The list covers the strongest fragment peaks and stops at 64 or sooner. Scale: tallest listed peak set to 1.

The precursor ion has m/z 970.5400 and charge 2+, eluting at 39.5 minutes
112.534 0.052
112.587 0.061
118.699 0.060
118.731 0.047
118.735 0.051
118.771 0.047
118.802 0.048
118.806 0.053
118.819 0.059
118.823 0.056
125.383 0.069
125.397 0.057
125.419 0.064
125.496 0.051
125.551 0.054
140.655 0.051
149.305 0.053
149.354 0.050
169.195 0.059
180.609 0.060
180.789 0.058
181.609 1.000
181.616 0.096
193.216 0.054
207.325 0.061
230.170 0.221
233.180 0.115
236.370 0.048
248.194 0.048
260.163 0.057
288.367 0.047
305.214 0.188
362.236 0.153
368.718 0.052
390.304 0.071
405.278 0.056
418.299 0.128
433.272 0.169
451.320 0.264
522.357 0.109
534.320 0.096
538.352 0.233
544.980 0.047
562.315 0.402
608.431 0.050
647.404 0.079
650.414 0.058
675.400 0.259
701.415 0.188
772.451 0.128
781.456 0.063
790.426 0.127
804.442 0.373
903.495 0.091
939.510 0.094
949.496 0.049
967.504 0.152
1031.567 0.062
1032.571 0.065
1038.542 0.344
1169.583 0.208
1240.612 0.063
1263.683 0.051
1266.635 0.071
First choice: (tmtpro)-LEQDLQQMQAK(tmtpro)
Reliability: 0.99
PTMs: a TMTpro tag on the N-terminus and a TMTpro tag on K11
Calculated monoisotopic mass: 1939.0694 Da
Error: -2.0 ppm
Share of listed intensity explained: 20%
Backbone bonds with an ion: 8 of 10
Stretches of unproven order: E2-Q3, L5-Q6
Annotation: cleaved tag 305.214; a1 390.304; b1 418.299; y1 451.320; y2 522.357; a3 647.404; y3 650.414; b3 675.400; y4 781.456; b4 790.426; b6 1031.567; b6 isotope 1032.571

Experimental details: Taxonomy: Homo sapiens. Sample details: material: Merkel cell carcinoma cells. Enzyme used for proteolysis: trypsin. The spectra come from Orbitrap Eclipse, and fragmentation was by HCD.